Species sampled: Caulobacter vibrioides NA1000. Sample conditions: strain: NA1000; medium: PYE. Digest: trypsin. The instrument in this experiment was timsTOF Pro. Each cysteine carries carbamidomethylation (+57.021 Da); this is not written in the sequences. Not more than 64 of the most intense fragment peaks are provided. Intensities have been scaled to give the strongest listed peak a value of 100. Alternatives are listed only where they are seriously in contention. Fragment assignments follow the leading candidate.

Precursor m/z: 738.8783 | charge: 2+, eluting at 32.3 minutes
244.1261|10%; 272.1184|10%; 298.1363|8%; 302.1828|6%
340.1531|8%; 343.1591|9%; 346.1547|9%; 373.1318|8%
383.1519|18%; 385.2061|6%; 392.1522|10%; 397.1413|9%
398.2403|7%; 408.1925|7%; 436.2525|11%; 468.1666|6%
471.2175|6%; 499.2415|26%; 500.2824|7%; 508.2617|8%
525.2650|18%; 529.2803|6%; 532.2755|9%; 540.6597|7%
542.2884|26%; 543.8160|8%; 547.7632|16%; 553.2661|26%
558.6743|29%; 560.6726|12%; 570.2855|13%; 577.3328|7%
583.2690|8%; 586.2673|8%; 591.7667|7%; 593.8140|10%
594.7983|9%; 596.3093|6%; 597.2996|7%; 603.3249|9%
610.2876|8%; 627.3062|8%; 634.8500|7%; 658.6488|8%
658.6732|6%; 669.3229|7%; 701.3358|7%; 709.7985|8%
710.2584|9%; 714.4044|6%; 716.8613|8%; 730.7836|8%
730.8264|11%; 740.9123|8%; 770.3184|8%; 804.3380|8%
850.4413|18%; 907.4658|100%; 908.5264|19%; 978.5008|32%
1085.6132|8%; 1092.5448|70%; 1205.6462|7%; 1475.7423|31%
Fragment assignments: 907.4658 y8, 1092.5448 y10, 978.5008 y9, 553.2661 b6-17, 499.2415 b5, 542.2884 a6, 850.4413 y7, 570.2855 b6, 244.1261 a3, 594.7983 y11-17^2+, 603.3249 y11^2+, 627.3062 b7, 610.2876 b7-17, 398.2403 internal VLNA, 577.3328 y5, 385.2061 b4
Rank 1: GDVLNAGICSTITR (strong)
Modifications: only the fixed ones
Elemental formula: C60H105N19O22S
Calculated monoisotopic mass: 1475.7402 Da
Error: +1.2 ppm
Intensity explained: 45%
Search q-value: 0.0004
From protein: TonB-dependent outer membrane receptor ChvT (chvT, A0A0H3CCA6)
Protein positions: 878-891
Species: Caulobacter vibrioides
Peptide ends: one end was not made by the enzyme